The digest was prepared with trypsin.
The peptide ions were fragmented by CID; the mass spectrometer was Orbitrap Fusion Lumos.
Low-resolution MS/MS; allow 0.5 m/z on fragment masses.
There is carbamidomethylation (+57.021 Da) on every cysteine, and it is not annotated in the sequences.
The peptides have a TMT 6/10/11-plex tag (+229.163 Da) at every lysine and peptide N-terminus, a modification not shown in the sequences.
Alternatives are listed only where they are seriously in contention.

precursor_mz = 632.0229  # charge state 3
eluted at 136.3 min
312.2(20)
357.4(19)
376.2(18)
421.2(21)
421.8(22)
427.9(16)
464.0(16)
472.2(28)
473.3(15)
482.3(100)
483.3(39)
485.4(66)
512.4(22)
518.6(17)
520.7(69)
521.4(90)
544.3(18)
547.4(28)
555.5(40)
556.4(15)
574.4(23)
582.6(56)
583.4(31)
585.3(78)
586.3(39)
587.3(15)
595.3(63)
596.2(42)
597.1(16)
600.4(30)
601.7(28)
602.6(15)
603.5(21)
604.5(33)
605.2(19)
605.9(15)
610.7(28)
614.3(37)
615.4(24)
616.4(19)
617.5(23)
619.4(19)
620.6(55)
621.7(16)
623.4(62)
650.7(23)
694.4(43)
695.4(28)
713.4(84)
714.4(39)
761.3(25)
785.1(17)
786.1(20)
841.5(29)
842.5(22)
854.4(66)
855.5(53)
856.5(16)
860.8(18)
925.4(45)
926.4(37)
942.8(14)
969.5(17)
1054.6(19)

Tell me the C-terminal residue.
It is arginine (R).

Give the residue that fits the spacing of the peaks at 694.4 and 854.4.
The gap is 160.0, which matches cysteine (C) with carbamidomethylation, residue mass 160.0.

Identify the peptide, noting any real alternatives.
ELLQQQACVLGLHR
Assignment confidence: confident, 99%

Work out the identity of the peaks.
y4 (482.3); b4 (713.4); b3 (585.3); b7++ (520.7); y7 (854.4); y5 (595.3); y8 (925.4); y6 (694.4); b3 M+1 (586.3); y4 M+1 (483.3); b4 M+1 (714.4); b5 (841.5); b2 (472.2); y2 (312.2); b6 (969.5); y7++ (427.9)

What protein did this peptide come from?
Envoplakin (Evpl, Q9D952), residues 681 to 694.

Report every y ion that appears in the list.
y2, y4, y5, y6, y7 and y8.

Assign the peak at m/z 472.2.
The ion b2 gives the peak at m/z 472.2; it corresponds to the first 2 residues (EL), charge 1+.